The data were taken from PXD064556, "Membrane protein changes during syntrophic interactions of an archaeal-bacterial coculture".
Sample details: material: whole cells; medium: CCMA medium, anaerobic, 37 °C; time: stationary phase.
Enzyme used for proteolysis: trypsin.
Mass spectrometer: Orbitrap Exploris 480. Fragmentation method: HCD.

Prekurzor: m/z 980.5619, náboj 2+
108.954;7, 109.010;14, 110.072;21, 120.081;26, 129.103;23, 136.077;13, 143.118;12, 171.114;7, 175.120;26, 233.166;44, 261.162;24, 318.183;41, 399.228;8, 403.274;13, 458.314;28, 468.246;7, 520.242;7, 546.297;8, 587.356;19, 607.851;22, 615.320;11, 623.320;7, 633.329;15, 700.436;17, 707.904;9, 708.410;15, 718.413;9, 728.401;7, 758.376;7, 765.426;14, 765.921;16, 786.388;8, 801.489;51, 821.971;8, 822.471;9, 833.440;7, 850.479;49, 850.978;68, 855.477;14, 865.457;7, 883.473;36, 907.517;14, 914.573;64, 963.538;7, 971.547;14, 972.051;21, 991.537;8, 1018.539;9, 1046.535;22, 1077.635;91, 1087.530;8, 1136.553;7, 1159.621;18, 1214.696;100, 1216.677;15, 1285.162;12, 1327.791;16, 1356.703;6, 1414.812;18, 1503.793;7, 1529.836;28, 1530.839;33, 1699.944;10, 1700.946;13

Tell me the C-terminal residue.
Arginine (R).

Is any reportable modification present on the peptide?
No modifications to list.

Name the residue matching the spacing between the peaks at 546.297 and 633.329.
Spacing 87.032 -> serine (S), residue mass 87.032.

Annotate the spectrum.
m/z 175.120: y1
m/z 458.314: y4
m/z 587.356: y5
m/z 700.436: y6
m/z 801.489: y7
m/z 914.573: y8
m/z 1077.635: y9
m/z 1214.696: y10
m/z 607.851: y10²⁺
m/z 1327.791: y11
m/z 1414.812: y12
m/z 707.904: y12²⁺
m/z 1529.836: y13
m/z 765.426: y13²⁺
m/z 821.971: y14²⁺
m/z 1699.944: y15
m/z 850.479: y15²⁺
m/z 261.162: b2
m/z 318.183: b3
m/z 546.297: b5
m/z 633.329: b6
m/z 883.473: b8
m/z 1046.535: b9
m/z 1159.621: b10
m/z 615.320: b6-H2O
m/z 728.401: b7-H2O
m/z 865.457: b8-H2O
m/z 233.166: a2
m/z 855.477: a8
m/z 1018.539: a9
m/z 971.547: precursor-H2O²⁺
m/z 972.051: precursor-NH3²⁺
m/z 143.118: IG-CO internal
m/z 171.114: IG internal
m/z 399.228: IGID internal
m/z 110.072: imm H
m/z 120.081: imm F
m/z 136.077: imm Y
m/z 708.410: y12²⁺+i
m/z 765.921: y13²⁺+i
m/z 822.471: y14²⁺+i
m/z 850.978: y15²⁺+i
m/z 1530.839: y13+i
m/z 1700.946: y15+i

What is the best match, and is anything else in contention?
  FIGIDSLHYITIEGLLR (0.90)

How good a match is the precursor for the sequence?
m/z calculated: 980.5488. Resulting error: +13.4 ppm.

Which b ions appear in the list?
b2, b3, b5, b6, b8, b9 and b10.

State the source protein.
Amidophosphoribosyltransferase (purF, Q72FQ2, Nitratidesulfovibrio vulgaris), residues 413 to 429.

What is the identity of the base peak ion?
The signal at m/z 1214.696 corresponds to y10, namely the last 10 residues (HYITIEGLLR), charge 1+.